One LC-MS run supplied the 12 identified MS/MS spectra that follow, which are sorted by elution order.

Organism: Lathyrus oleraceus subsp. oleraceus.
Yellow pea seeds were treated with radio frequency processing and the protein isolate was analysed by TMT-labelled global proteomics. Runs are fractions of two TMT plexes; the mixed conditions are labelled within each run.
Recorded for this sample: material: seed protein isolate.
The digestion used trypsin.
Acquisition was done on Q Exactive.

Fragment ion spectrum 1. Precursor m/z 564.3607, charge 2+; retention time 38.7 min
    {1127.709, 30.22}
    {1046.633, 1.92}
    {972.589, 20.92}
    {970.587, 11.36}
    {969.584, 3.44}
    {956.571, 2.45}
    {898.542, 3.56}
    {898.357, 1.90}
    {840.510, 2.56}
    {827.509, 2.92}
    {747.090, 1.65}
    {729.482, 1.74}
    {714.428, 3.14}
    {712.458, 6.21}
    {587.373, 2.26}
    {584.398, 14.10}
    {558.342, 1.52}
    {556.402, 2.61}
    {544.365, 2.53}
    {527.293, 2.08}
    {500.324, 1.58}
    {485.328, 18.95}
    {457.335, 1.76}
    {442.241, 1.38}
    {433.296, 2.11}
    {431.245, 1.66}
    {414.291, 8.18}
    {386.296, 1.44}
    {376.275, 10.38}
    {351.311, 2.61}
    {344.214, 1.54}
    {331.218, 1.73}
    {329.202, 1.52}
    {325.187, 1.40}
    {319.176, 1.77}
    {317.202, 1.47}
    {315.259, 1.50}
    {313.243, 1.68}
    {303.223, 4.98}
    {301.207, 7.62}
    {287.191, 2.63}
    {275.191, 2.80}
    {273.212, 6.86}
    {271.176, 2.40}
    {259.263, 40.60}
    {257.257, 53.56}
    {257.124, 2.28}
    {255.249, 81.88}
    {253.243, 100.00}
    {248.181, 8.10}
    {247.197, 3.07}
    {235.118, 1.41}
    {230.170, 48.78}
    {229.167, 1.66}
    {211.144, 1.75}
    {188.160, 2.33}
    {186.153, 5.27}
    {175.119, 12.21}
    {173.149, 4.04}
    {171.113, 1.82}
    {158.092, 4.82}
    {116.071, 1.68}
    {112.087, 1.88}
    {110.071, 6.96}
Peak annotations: 175.12: y1 | 714.43: y6 | 827.51: y7 | 301.21: b1 | 414.29: b2 | 485.33: b3 | 584.40: b4 | 712.46: b5 | 840.51: b6 | 158.09: y1-17 | 271.18: y2-17 | 527.29: y4-17 | 273.21: a1 | 386.30: a2 | 457.34: a3 | 556.40: a4 | 1127.71: precursor | 112.09: imm. R-17 | 230.17: whole tag
Proposed sequence: [+229.1629]-AIAVQQIR (confidence 0.99)
Calculated mass: 1126.7025 Da
Precursor mass error: +3.8 ppm
Matched intensity: 30%
Protein's organism: Pisum sativum
Measured neutral mass: 1126.707 Da

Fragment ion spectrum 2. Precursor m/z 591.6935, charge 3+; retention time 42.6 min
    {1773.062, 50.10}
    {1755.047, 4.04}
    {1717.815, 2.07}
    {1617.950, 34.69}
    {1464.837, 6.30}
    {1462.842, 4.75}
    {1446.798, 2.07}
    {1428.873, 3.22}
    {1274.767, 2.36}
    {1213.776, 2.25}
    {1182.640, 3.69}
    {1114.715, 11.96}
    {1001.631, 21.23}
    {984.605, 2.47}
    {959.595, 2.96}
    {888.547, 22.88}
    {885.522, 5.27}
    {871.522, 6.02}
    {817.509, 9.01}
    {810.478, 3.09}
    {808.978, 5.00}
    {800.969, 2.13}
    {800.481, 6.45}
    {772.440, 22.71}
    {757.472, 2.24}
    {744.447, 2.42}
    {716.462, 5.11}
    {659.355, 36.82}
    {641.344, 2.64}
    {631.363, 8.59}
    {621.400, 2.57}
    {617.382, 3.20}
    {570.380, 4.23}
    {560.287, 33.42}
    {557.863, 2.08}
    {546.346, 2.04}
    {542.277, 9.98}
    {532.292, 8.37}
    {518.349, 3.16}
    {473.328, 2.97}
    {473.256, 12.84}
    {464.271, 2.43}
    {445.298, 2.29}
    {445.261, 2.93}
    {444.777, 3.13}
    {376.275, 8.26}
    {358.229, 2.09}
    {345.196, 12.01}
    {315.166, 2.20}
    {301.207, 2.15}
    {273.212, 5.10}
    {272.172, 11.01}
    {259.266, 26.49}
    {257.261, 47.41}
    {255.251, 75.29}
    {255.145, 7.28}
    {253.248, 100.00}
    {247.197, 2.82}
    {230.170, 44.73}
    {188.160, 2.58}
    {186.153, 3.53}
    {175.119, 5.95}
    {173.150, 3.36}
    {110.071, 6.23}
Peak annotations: 175.12: y1 | 272.17: y2 | 716.46: y4 | 817.51: y5 | 888.55: y6 | 444.78: y6^2+ | 1001.63: y7 | 1114.72: y8 | 557.86: y8^2+ | 1213.78: y9 | 1428.87: y11 | 345.20: b1 | 473.26: b2 | 560.29: b3 | 659.36: b4 | 772.44: b5 | 885.52: b6 | 255.15: y2-17 | 800.48: y5-17 | 871.52: y6-17 | 984.61: y7-17 | 542.28: b3-18 | 641.34: b4-18 | 445.26: a2 | 532.29: a3 | 631.36: a4 | 744.45: a5 | 1773.06: precursor | 315.17: int. QSV | 546.35: int. TSK[+229.1629] | 617.38: int. ATSK[+229.1629] | 230.17: whole tag
Proposed sequence: [+229.1629]-DQSVLLATSK[+229.1629]PR (confidence 0.99)
Calculated mass: 1772.0562 Da
Precursor mass error: +1.4 ppm
Matched intensity: 50%
Protein's organism: Pisum sativum
Measured neutral mass: 1772.059 Da

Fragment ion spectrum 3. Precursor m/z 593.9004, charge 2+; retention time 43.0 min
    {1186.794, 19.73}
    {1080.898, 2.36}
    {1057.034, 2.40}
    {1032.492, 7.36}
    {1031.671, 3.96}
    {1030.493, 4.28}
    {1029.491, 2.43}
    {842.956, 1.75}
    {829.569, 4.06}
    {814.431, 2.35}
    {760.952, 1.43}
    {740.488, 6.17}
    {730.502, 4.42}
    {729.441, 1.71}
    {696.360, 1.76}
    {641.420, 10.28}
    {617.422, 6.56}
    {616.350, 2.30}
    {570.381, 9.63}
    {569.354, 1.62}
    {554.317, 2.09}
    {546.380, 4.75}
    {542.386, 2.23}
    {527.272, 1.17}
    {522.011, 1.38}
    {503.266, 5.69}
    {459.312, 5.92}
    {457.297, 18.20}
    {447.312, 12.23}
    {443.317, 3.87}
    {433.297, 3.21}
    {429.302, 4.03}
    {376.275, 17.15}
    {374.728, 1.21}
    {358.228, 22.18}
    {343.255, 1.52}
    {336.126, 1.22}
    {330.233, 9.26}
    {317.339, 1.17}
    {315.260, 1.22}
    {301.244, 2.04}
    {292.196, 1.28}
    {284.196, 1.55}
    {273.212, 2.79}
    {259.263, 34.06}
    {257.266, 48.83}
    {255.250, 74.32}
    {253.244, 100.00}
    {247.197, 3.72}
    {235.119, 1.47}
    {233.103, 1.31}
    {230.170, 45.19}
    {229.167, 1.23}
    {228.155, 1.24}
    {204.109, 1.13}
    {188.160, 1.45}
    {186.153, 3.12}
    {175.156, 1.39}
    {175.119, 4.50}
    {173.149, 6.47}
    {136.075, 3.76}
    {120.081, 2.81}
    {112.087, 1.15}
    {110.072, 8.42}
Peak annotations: 376.28: y1 | 447.31: y2 | 546.38: y3 | 617.42: y4 | 730.50: y5 | 829.57: y6 | 358.23: b1 | 457.30: b2 | 570.38: b3 | 641.42: b4 | 740.49: b5 | 330.23: a1 | 429.30: a2 | 542.39: a3 | 1186.79: precursor | 284.20: int. VIA | 230.17: whole tag
Proposed sequence: [+229.1629]-QVIAVAK[+229.1629] (confidence 0.99)
Calculated mass: 1185.7851 Da
Precursor mass error: +1.0 ppm
Matched intensity: 35%
Measured neutral mass: 1185.786 Da

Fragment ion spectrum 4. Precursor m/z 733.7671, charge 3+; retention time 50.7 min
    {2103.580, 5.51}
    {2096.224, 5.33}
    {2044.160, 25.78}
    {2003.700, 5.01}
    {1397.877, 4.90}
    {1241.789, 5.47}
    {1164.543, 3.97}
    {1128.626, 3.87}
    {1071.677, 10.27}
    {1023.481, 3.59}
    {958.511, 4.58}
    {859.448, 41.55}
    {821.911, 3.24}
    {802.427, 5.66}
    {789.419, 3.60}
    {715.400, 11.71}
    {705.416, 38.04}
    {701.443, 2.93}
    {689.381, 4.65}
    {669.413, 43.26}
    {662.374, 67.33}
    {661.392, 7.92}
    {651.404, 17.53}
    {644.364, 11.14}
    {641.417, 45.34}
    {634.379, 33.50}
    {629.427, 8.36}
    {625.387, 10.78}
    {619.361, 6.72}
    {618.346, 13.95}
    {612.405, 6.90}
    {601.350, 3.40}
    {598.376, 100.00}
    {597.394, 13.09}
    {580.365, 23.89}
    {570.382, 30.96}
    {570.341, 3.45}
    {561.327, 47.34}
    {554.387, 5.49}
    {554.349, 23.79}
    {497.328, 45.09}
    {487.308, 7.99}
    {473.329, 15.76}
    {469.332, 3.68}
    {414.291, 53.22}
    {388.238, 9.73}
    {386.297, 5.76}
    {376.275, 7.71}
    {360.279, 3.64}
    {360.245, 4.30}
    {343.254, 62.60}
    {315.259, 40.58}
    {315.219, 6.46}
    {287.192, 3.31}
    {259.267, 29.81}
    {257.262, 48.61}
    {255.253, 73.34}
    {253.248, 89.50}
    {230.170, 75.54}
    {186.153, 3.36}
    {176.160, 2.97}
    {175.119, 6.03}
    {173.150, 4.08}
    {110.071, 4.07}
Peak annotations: 376.28: y1 | 473.33: y2 | 629.43: y3 | 315.22: y3^2+ | 1071.68: y7 | 1241.79: y9 | 1397.88: y11 | 287.19: b1 | 388.24: b2 | 487.31: b3 | 601.35: b4 | 802.43: b6 | 859.45: b7 | 958.51: b8 | 1128.63: b10 | 612.41: y3-17 | 360.25: a2 | 230.17: whole tag
Proposed sequence: [+229.1629]-GTVNSNGVAVLTLDRPK[+229.1629] (confidence 0.90)
Calculated mass: 2198.2789 Da
Precursor mass error: +0.3 ppm
Matched intensity: 17%
Measured neutral mass: 2198.279 Da

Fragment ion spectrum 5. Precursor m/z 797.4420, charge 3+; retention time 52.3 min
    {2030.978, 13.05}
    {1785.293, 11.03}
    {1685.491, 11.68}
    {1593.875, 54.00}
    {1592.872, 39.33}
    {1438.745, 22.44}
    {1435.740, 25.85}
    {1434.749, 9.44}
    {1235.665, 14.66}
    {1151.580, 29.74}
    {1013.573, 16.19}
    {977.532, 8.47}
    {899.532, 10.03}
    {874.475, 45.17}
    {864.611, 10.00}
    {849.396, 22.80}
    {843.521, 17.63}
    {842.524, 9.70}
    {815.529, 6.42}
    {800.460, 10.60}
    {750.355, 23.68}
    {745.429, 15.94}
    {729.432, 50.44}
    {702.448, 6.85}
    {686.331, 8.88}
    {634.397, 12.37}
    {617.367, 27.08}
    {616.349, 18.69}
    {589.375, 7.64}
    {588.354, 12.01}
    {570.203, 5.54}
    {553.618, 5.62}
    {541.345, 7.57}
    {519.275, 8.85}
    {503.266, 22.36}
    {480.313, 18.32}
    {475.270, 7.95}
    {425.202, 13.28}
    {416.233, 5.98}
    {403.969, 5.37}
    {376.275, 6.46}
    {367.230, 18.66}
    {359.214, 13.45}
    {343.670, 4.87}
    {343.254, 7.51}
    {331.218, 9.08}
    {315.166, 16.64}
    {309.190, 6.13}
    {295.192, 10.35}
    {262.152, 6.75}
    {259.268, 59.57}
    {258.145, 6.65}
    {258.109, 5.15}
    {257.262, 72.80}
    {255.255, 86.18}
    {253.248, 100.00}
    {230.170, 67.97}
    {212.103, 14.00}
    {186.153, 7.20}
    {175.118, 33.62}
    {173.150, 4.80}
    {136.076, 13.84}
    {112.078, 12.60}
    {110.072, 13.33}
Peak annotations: 175.12: y1 | 541.35: y5 | 800.46: y8 | 899.53: y9 | 1013.57: y10 | 367.23: b1 | 480.31: b2 | 617.37: b3 | 309.19: b3^2+ | 745.43: b4 | 874.48: b5 | 519.28: b6^2+ | 1151.58: b7 | 589.38: a3 | 258.15: int. VGT | 110.07: imm. H | 136.08: imm. Y | 230.17: whole tag
Proposed sequence: [+229.1629]-HLHQEYNLLNVGTTPVGIR (confidence 0.99)
Calculated mass: 2389.3069 Da
Precursor mass error: -1.1 ppm
Matched intensity: 28%
Measured neutral mass: 2389.304 Da
Looks chimeric with: [+229.1629]-EGSLLLPNYNSR [z=2] - 262.15: y2 | 416.23: b2 | 503.27: b3 | 616.35: b4 | 729.43: b5 | 750.36: y6 | 842.52: b6

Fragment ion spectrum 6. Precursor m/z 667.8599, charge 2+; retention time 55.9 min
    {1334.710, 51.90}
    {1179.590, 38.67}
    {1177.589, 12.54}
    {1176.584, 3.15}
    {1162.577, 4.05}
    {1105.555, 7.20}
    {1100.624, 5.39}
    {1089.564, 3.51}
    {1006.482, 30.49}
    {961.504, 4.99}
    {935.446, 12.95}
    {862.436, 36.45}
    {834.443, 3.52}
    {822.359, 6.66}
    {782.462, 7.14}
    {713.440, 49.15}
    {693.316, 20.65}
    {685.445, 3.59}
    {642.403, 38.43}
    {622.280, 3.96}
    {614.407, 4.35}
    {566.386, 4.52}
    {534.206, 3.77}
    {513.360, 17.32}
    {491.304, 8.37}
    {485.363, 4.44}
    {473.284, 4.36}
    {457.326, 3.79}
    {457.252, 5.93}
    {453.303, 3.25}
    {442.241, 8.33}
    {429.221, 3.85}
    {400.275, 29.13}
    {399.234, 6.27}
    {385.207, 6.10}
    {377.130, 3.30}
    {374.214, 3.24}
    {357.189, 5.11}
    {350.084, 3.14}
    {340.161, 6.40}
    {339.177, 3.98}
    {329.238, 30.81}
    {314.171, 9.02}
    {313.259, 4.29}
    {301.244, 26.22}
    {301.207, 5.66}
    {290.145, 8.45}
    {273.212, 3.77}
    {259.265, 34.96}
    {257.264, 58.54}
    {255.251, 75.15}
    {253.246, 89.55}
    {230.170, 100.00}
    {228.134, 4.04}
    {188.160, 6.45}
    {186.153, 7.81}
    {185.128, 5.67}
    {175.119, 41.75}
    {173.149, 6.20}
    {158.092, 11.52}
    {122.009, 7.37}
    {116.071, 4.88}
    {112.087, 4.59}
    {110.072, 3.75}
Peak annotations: 175.12: y1 | 374.21: y3 | 473.28: y4 | 622.28: y5 | 693.32: y6 | 822.36: y7 | 935.45: y8 | 1006.48: y9 | 329.24: b1 | 400.28: b2 | 513.36: b3 | 642.40: b4 | 713.44: b5 | 862.44: b6 | 961.50: b7 | 1089.56: b8 | 158.09: y1-17 | 357.19: y3-17 | 301.24: a1 | 485.36: a3 | 614.41: a4 | 685.45: a5 | 834.44: a6 | 1334.71: precursor | 314.17: int. ALE | 350.08: int. EAC[+45.9877] | 377.13: int. C[+45.9877]VQ | 385.21: int. ALEA | 112.09: imm. R-17 | 230.17: whole tag
Proposed sequence: [+229.1629]-VALEAC[+45.9877]VQAR (confidence 0.90)
Measured neutral mass: 1333.705 Da

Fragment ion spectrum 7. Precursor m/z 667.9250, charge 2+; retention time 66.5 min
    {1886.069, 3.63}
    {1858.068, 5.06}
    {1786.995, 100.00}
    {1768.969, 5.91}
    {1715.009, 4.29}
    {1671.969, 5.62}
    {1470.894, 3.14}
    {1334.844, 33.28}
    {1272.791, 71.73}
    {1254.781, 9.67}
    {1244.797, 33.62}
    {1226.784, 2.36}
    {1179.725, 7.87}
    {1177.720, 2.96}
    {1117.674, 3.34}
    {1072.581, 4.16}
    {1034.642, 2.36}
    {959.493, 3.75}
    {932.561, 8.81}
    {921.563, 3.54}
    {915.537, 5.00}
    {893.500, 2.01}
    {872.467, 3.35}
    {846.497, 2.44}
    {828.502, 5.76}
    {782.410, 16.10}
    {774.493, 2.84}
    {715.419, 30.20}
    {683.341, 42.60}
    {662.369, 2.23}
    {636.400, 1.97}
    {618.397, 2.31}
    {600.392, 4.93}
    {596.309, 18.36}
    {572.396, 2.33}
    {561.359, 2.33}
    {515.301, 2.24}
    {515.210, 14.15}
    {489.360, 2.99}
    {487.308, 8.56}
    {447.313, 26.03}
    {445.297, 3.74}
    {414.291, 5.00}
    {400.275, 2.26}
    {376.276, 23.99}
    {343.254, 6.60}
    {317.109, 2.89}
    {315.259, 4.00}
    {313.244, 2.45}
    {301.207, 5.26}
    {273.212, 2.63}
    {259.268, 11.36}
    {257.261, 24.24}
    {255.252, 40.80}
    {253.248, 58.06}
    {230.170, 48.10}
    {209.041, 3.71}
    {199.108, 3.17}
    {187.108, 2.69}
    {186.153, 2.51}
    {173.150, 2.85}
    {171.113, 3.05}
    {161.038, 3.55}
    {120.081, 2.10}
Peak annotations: 376.28: y1 | 489.36: y2 | 618.40: y3 | 774.49: y5 | 921.56: y6 | 1034.64: y7 | 301.21: b1 | 414.29: b2 | 561.36: b3 | 846.50: b6 | 600.39: y3-18 | 273.21: a1 | 1334.84: precursor | 120.08: imm. F | 230.17: whole tag
Proposed sequence: [+229.1629]-ALFGVELK[+229.1629] (confidence 0.90)
Calculated mass: 1333.8375 Da
Precursor mass error: -1.6 ppm
Matched intensity: 19%
Protein's organism: Pisum sativum
Measured neutral mass: 1333.835 Da

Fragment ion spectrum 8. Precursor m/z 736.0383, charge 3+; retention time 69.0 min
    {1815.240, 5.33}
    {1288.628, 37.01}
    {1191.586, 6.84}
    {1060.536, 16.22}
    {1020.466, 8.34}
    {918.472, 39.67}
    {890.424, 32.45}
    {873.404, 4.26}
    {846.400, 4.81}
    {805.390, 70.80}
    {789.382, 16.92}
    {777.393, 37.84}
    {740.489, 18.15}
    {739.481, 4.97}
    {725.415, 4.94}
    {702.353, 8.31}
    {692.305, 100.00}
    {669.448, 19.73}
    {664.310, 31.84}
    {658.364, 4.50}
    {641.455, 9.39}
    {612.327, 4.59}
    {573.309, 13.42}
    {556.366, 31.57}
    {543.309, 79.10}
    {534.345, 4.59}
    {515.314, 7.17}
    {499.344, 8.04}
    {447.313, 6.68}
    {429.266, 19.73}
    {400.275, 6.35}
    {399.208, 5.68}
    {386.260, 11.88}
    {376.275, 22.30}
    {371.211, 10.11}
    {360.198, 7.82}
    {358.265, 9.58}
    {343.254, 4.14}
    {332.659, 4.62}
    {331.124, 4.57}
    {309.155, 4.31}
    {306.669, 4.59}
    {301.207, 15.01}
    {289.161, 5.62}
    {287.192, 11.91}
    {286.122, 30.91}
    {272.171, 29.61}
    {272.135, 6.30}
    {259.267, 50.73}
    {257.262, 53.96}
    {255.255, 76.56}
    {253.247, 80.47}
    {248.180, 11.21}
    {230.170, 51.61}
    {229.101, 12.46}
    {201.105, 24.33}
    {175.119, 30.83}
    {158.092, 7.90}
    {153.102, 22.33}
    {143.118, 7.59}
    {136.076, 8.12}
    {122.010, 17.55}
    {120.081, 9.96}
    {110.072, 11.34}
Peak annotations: 175.12: y1 | 289.16: y2 | 360.20: y3 | 573.31: y5 | 702.35: y6 | 789.38: y7 | 890.42: y8 | 1060.54: y10 | 1191.59: y11 | 1288.63: y12 | 301.21: b1 | 429.27: b2 | 543.31: b3 | 692.31: b4 | 805.39: b5 | 918.47: b6 | 158.09: y1-17 | 272.14: y2-17 | 873.40: y8-17 | 515.31: a3 | 664.31: a4 | 777.39: a5 | 286.12: int. PMG | 331.12: int. SEN | 399.21: int. LPMG | 230.17: whole tag
Proposed sequence: [+229.1629]-AQNC[+45.9877]LLPMGITSENVANR (confidence 0.90)
Protein's organism: Pisum sativum
Measured neutral mass: 2205.093 Da

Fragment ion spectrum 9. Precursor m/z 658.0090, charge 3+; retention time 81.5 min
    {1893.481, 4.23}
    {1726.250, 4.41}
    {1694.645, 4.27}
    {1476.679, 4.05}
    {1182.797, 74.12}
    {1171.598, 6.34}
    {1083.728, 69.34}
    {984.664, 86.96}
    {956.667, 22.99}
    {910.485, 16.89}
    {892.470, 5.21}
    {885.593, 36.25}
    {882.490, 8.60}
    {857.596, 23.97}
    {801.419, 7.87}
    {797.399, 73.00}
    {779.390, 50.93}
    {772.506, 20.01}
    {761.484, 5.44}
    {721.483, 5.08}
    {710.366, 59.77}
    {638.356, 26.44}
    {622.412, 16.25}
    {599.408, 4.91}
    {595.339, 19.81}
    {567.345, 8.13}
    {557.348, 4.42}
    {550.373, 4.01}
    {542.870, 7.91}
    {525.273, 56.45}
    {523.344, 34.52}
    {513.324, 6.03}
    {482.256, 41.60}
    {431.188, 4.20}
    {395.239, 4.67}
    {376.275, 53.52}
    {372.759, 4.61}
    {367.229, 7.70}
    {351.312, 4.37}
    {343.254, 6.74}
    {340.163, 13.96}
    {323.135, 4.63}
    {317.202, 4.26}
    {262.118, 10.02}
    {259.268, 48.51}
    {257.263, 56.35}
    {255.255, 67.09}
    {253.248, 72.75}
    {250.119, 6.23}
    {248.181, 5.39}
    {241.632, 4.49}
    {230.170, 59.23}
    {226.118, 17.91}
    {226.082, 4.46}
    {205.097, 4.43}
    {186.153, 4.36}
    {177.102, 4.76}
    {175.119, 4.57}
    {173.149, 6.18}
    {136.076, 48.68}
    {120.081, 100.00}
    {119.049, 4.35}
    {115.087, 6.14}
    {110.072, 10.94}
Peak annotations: 376.28: y1 | 525.27: y2 | 638.36: y3 | 801.42: y4 | 367.23: b1 | 482.26: b2 | 241.63: b2^2+ | 595.34: b3 | 710.37: b4 | 797.40: b5 | 910.49: b6 | 1171.60: b8 | 779.39: b5-18 | 892.47: b6-18 | 567.35: a3 | 882.49: a6 | 262.12: int. FN | 110.07: imm. H | 120.08: imm. F | 136.08: imm. Y | 230.17: whole tag
Proposed sequence: [+229.1629]-HDIDSLFNYLC[+45.9877]K[+229.1629] (confidence 0.90)
Protein's organism: Pisum sativum
Measured neutral mass: 1971.005 Da

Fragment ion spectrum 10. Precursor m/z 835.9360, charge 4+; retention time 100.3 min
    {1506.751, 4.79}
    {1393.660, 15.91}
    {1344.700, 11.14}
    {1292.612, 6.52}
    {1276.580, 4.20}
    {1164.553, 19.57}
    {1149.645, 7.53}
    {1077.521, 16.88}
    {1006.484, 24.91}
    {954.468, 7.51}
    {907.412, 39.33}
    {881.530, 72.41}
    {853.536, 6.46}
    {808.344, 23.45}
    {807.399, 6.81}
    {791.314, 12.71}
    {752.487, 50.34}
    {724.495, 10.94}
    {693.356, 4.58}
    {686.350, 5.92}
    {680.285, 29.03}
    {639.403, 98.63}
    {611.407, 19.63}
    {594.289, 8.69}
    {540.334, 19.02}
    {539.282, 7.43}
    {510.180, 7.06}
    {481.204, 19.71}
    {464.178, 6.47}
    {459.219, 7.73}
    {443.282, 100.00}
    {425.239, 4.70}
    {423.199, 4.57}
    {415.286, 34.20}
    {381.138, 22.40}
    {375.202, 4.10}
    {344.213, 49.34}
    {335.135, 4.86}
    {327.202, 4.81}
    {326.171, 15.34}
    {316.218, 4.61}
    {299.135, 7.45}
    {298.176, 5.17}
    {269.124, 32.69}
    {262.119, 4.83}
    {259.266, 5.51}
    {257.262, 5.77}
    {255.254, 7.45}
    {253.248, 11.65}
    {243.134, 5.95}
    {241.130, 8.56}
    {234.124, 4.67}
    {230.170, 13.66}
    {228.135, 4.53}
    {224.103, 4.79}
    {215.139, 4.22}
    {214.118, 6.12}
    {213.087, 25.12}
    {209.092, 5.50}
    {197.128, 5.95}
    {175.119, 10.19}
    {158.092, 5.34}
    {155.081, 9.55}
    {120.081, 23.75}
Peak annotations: 175.12: y1 | 381.14: y3 | 510.18: y4 | 680.29: y6 | 808.34: y7 | 907.41: y8 | 1006.48: y9 | 1077.52: y10 | 1164.55: y11 | 1292.61: y12 | 1393.66: y13 | 1506.75: y14 | 344.21: b1 | 443.28: b2 | 540.33: b3 | 639.40: b4 | 752.49: b5 | 881.53: b6 | 1149.65: b9 | 158.09: y1-17 | 791.31: y7-17 | 1344.70: b11-17 | 316.22: a1 | 415.29: a2 | 611.41: a4 | 724.50: a5 | 853.54: a6 | 155.08: int. PG | 197.13: int. VP | 213.09: int. PD | 214.12: int. VN | 215.14: int. IT | 228.14: int. VQ | 234.12: int. NF-28 | 243.13: int. IE | 262.12: int. NF | 269.12: int. PGN | 326.17: int. PDI | 327.20: int. IVN | 375.20: int. NFI | 425.24: int. PDIV | 481.20: int. PGNPD | 539.28: int. PDIVN | 594.29: int. PGNPDI | 686.35: int. PDIVNF | 120.08: imm. F | 230.17: whole tag
Proposed sequence: [+229.1629]-NVPVIEPGNPDIVNFITQSAVVQGLEGC[+45.9877]R (confidence 0.90)
Measured neutral mass: 3339.715 Da

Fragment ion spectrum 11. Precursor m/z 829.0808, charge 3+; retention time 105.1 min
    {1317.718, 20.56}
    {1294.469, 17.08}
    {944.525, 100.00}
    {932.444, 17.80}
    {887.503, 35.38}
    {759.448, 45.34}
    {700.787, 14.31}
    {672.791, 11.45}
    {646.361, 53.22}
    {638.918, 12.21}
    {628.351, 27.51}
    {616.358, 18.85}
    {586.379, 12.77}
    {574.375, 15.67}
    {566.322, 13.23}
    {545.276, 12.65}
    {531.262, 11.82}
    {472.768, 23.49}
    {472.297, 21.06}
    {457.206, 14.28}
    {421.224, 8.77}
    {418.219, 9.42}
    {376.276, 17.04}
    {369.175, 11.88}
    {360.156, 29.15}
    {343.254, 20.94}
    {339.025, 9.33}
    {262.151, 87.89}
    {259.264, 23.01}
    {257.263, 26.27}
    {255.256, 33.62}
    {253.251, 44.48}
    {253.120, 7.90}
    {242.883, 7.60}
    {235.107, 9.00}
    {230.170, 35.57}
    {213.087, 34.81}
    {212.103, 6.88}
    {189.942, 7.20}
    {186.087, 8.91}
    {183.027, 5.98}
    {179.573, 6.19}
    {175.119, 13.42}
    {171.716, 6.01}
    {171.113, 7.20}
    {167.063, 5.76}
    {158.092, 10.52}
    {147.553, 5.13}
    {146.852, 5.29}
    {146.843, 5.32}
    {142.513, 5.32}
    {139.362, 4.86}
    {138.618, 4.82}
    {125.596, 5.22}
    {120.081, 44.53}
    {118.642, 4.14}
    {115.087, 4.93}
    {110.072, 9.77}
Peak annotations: 175.12: y1 | 262.15: y2 | 932.44: y8 | 343.25: b1 | 472.30: b2 | 646.36: b4 | 759.45: b5 | 887.50: b6 | 944.53: b7 | 158.09: y1-17 | 360.16: y3-17 | 457.21: y4-17 | 628.35: b4-18 | 171.11: int. GL | 186.09: int. QG | 213.09: int. PD | 235.11: int. FS | 120.08: imm. F | 230.17: whole tag
Proposed sequence: [+229.1629]-IESSLQGLFSC[+45.9877]LPDFVPDSR (confidence 0.90)
Protein's organism: Pisum sativum
Measured neutral mass: 2484.221 Da

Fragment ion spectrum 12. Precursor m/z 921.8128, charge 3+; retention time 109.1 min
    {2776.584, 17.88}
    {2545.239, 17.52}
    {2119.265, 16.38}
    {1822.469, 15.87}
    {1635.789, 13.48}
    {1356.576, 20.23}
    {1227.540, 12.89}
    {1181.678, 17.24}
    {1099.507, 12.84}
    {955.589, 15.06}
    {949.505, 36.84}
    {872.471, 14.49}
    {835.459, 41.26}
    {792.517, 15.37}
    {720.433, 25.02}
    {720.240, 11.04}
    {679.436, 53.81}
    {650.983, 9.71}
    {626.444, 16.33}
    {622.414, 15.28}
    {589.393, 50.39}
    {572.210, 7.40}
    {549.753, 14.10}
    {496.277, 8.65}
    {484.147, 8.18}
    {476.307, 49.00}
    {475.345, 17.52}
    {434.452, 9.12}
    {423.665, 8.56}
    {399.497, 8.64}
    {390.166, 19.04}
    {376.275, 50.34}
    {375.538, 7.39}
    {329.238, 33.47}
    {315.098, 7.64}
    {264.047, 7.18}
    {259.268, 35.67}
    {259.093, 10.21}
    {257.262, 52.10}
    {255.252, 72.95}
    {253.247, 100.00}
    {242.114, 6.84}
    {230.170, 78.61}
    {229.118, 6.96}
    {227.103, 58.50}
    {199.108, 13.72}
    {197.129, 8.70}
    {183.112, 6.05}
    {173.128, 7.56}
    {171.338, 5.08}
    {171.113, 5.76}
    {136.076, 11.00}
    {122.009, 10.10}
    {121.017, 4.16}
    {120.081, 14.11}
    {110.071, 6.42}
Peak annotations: 376.28: y1 | 475.35: y2 | 622.41: y3 | 679.44: y4 | 792.52: y5 | 955.59: y6 | 1181.68: y8 | 329.24: b1 | 476.31: b2 | 589.39: b3 | 720.43: b4 | 835.46: b5 | 949.51: b6 | 1227.54: b8 | 1356.58: b9 | 390.17: int. PEY | 120.08: imm. F | 136.08: imm. Y | 230.17: whole tag
Proposed sequence: [+229.1629]-VFIMDNC[+45.9877]EELIPEYLGFVK[+229.1629] (confidence 0.90)
Protein's organism: Pisum sativum
Measured neutral mass: 2762.417 Da